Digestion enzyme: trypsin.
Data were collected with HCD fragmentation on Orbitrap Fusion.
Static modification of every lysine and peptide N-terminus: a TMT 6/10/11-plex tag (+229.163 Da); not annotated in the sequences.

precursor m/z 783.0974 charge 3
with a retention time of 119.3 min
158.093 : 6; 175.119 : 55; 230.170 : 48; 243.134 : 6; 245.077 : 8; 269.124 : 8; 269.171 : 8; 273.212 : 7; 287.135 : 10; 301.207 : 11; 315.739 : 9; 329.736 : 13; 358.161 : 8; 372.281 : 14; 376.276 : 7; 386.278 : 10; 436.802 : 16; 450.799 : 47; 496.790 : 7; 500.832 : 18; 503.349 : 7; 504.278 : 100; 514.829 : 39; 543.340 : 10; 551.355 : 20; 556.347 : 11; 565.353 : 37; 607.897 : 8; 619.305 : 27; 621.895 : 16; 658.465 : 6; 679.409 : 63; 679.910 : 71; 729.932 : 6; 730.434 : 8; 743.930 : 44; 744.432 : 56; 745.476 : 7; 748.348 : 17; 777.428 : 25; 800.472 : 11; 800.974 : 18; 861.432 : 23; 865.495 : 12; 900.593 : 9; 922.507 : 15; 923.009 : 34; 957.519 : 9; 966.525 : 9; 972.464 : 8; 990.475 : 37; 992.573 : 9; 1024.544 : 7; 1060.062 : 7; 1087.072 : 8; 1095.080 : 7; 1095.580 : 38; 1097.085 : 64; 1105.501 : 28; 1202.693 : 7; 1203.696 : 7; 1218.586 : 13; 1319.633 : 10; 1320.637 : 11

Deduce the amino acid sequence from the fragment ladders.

Given a precursor m/z of 783.0974 and a charge of 3+, the neutral mass equals 2346.270 Da.

y ladder as read from the C-terminus, with water plus a proton (19.018) as the base:
y1 175.119: +156.101 = R
y ion 504.278: +329.159 = a gap that this step does not resolve
y ion 619.305: +115.027 = D
y ion 748.348: +129.043 = E
y ion 861.432: +113.084 = L/I
y ion 990.475: +129.043 = E
y ion 1105.501: +115.026 = D
y ion 1218.586: +113.085 = L/I
y ion 1319.633: +101.047 = T
Subtracting the last y ion from MH+: 1027.64 = a gap that this step does not resolve

b series read N-terminus first; origin at a proton (1.007):
b1 301.207: +300.200 = A with the terminal +229.16
b2 658.465: +357.258 = K(+229.16)
b4 900.593: +242.128 = a gap (could be E + L/I, in either order)

b 900.593 plus y 1319.633 differs from the neutral mass plus two protons by 128.06 = Q

Partial sequence: AK{242.128}QTLDELED{329.159}R. Each L may be isoleucine.

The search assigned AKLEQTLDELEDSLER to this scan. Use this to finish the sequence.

242.128: LE, 242.127 by calculation
329.159: SLE, 329.159 by calculation
The peptide's calculated mass is 2346.268 Da.

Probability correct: 0.99
Identified fragments: 158.09 = y1-NH3 | 175.12 = y1 | 230.17 = tag ion | 243.13 = int LE | 245.08 = int DE | 273.21 = a1 | 287.14 = y2-NH3 | 301.21 = b1 | 329.74 = b2(2+) | 358.16 = int LDE | 386.28 = b3(2+) | 450.80 = b4(2+) | 504.28 = y4 | 514.83 = b5(2+) | 556.35 = b6-H2O(2+) | 565.35 = b6(2+) | 619.31 = y5 | 621.90 = b7(2+) | 658.47 = b2 | 679.41 = b8(2+) | 679.91 = b8(2+)+i | 743.93 = b9(2+) | 744.43 = b9(2+)+i | 748.35 = y6 | 777.43 = parent-NH3(3+) | 800.47 = b10(2+) | 800.97 = b10(2+)+i | 861.43 = y7 | 900.59 = b4 | 922.51 = b12(2+) | 972.46 = y8-H2O | 990.48 = y8 | 1105.50 = y9 | 1218.59 = y10 | 1319.63 = y11 | 1320.64 = y11+i